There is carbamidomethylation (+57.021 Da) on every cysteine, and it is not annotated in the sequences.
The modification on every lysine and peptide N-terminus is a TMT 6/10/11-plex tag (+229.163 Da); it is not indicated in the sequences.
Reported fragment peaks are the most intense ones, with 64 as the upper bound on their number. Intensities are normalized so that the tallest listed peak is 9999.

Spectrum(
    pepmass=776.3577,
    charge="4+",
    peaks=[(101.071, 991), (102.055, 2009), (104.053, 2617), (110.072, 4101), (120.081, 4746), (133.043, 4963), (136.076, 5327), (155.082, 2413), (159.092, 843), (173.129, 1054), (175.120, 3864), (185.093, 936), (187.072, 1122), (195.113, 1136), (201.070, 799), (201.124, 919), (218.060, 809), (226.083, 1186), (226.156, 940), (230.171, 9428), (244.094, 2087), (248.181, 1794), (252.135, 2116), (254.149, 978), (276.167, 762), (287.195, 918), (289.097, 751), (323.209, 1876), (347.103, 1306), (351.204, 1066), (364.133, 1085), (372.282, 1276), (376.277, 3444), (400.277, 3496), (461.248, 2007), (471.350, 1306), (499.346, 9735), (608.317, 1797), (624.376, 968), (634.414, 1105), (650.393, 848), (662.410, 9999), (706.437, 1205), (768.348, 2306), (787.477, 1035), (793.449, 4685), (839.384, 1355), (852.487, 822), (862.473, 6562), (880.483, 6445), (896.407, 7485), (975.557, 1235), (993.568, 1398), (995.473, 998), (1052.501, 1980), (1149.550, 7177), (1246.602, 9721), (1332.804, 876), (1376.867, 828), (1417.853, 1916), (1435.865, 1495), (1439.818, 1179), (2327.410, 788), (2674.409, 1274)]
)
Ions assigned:
b4: 662.410
b3: 499.346
y12: 1246.602
intact tag: 230.171
y8: 896.407
y11: 1149.550
b6-H2O: 862.473
b6: 880.483
imm(Y): 136.076
imm(C(cam)): 133.043
imm(F): 120.081
b5: 793.449
y1: 175.120
b2: 400.277
imm(M): 104.053
int(PG): 155.082
y6: 768.348
int(PPG): 252.135
int(EN): 244.094
imm(E): 102.055
y4: 461.248
y10: 1052.501
y5: 608.317
b7: 993.568
y7: 839.384
int(CGE): 347.103
a3: 471.350
a2: 372.282
b7-H2O: 975.557
int(EN-H2O): 226.083
int(PP): 195.113
int(GE): 187.072
a4: 634.414
int(PPGV): 351.204
int(SI-CO): 173.129
y9: 995.473
imm(Q): 101.071
int(PGV): 254.149
int(SI): 201.124
b1: 287.195
a6: 852.487
int(CG): 218.060
y2: 276.167
int(GAC): 289.097
Suggested sequence: GLVYMSICGENENCPPGVGACFGQTR
Posterior probability: 99%
Could also be: none
Modifications: only the fixed ones; Elemental formula: C127[13C]4H205N36[15N]O42S4; Monoisotopic mass: 3101.4030 Da; Matched intensity: 83%; Cleavages seen: 18 of 25; Measured neutral mass: 3101.402 Da; Stretches of unproven order: C8-C14, G23-Q24

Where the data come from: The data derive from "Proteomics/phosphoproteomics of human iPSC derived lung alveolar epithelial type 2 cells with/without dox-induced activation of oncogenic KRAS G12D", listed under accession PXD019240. Organism(s): Homo sapiens. Sample conditions: strain: iPSC line with NKX2-1 GFP and SFTPC tdTomato reporters; material: iPSC-derived alveolar epithelial type 2 cells; genotype: doxycycline-inducible KRAS G12D in AAVS1; extract: whole proteome; tmt mix: doxycycline vs vehicle. Proteins were proteolysed with trypsin. Instrument: Q Exactive HF-X. The peak lists were processed by MaxQuant, which moves fragments of known charge to their 1+ m/z.